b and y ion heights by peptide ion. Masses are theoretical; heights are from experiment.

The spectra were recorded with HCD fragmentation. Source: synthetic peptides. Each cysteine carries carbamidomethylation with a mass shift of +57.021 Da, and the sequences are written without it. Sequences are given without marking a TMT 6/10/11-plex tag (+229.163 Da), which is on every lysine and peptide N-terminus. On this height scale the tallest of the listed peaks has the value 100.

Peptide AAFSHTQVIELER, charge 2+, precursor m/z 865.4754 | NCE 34
175.119 89 y1
301.207 81 b1
304.162 8 y2
372.244 100 b2
417.246 47 y3
422.729 11 b6^2+
486.759 53 b7^2+
519.313 69 b3
536.293 70 b8^2+
546.288 18 y4
592.835 31 b9^2+
606.345 53 b4
657.356 53 b10^2+
659.372 19 y5
679.857 6 y11^2+
713.898 17 b11^2+
743.404 33 b5
758.441 18 y6
778.420 14 b12^2+
844.451 23 b6
886.499 21 y7
972.510 24 b7
987.547 50 y8
1071.578 27 b8
1124.606 36 y9
1184.662 20 b9
1211.638 68 y10
1313.705 25 b10
1358.706 44 y11
1426.789 5 b11
1429.743 48 y12
1555.832 29 b12

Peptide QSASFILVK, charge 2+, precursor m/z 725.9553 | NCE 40
358.229 72 b1
376.276 100 y1
445.261 37 b2
475.344 42 y2
516.298 29 b3
588.428 35 y3
603.330 39 b4
701.512 12 y4
750.398 48 b5
848.581 6 y5
863.482 37 b6
935.613 7 y6
976.567 21 b7
1006.650 3 y7
1075.635 7 b8
1093.682 7 y8

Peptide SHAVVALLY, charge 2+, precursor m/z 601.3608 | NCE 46
182.081 6 y1
295.165 3 y2
312.687 62 b4^2+
317.202 7 b1
362.221 12 b5^2+
397.740 2 b6^2+
454.261 58 b2
525.298 100 b3
624.367 59 b4
723.435 23 b5
794.472 13 b6

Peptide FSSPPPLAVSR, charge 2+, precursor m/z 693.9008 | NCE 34
175.119 41 y1
262.151 8 y2
361.219 5 y3
370.227 4 y7^2+
377.239 64 b1
418.753 5 y8^2+
432.257 5 y4
464.271 56 b2
545.341 2 y5
551.303 100 b3
642.393 9 y6
648.355 5 b4
739.446 20 y7
745.408 2 b5
836.499 99 y8
923.531 34 y9
955.545 13 b7
1010.563 69 y10
1026.582 20 b8
1125.651 10 b9
1212.683 11 b10

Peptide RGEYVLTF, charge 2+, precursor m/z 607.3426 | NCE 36
166.086 50 y1
267.134 47 y2
368.203 56 b4^2+
417.737 90 b5^2+
474.279 62 b6^2+
524.803 22 b7^2+
572.335 20 b3
735.399 39 b4
834.467 100 b5
947.551 43 b6

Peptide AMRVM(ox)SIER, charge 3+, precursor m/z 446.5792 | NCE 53
175.119 100 y1
294.678 25 b3^2+
301.207 77 b1
304.162 14 y2
344.212 1 b4^2+
417.246 20 y3
432.248 35 b2
504.278 16 y4

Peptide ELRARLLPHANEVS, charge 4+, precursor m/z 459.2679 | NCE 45
106.050 31 y1
205.118 3 y2
285.850 16 b5^3+
314.703 8 b3^2+
323.545 8 b6^3+
350.221 1 b4^2+
359.213 40 b1
361.240 17 b7^3+
393.591 73 b8^3+
428.272 18 b5^2+
439.277 100 b9^3+
462.956 16 b10^3+
472.297 4 b2
484.814 8 b6^2+
500.970 23 b11^3+
541.356 12 b7^2+
589.882 26 b8^2+
628.398 2 b3
658.412 11 b9^2+
693.930 1 b10^2+
750.952 2 b11^2+